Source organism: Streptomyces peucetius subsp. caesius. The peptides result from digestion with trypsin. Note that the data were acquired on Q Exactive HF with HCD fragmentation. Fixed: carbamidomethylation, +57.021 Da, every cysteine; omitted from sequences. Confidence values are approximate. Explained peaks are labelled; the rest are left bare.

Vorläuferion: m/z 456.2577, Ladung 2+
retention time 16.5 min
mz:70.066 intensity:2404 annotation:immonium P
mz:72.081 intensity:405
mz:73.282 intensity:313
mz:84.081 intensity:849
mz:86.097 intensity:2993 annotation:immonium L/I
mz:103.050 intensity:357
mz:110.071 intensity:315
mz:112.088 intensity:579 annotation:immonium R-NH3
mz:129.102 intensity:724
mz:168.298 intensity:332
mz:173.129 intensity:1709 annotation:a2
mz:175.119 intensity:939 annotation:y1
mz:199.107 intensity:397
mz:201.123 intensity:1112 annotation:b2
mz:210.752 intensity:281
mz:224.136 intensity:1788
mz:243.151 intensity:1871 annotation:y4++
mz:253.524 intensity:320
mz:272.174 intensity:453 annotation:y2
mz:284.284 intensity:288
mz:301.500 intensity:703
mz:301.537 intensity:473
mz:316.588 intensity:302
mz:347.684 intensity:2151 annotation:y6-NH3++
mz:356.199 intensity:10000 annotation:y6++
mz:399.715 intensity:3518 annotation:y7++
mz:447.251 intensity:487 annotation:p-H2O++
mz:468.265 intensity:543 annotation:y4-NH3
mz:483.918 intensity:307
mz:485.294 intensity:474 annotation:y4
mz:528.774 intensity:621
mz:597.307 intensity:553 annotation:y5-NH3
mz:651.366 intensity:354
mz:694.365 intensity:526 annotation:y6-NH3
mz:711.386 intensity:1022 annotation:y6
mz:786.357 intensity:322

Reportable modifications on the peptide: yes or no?
No modifications to list.

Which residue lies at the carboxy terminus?
Arginine (R)

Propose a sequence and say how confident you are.
LSPEGRPR (fairly high)